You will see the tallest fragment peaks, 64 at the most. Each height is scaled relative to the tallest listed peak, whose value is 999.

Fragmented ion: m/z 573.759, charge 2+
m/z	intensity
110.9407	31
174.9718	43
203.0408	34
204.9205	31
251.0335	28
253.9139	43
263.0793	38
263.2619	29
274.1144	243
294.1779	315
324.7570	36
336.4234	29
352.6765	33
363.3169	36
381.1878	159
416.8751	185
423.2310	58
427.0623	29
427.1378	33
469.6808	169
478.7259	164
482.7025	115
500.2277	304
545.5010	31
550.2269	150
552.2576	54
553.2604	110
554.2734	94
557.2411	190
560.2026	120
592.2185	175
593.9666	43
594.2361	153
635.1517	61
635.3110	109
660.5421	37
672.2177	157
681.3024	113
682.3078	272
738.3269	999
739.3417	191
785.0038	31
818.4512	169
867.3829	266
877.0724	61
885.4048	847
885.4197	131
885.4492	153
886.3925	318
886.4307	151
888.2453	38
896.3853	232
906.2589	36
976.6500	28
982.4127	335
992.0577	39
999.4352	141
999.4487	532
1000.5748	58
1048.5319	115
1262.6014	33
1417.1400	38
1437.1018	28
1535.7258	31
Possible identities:
1. FNFGEEEFK (confidence 99%)
Matched intensity: 40%
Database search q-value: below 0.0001
Protein match: ATP-dependent RNA helicase DDX1 (DDX1, Q92499)
Residues: 240-248
Taxon: Homo sapiens
Precursor neutral mass: 1145.503 Da
Peak annotations:
ion	m/z
y6	738.3269
y7	885.4048
b8-H2O	982.4127
y2	294.1779
y8++	500.2277
y7-H2O	867.3829
a3	381.1878
y8	999.4352
y5	681.3024
y3	423.2310
y4	552.2576

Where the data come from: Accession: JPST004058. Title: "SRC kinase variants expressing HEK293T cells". Material from Homo sapiens was analysed. Conditions of this sample: strain: HEK293T; material: cell lysate; extract: TiO2 phosphopeptide enrichment. The digest was prepared with trypsin.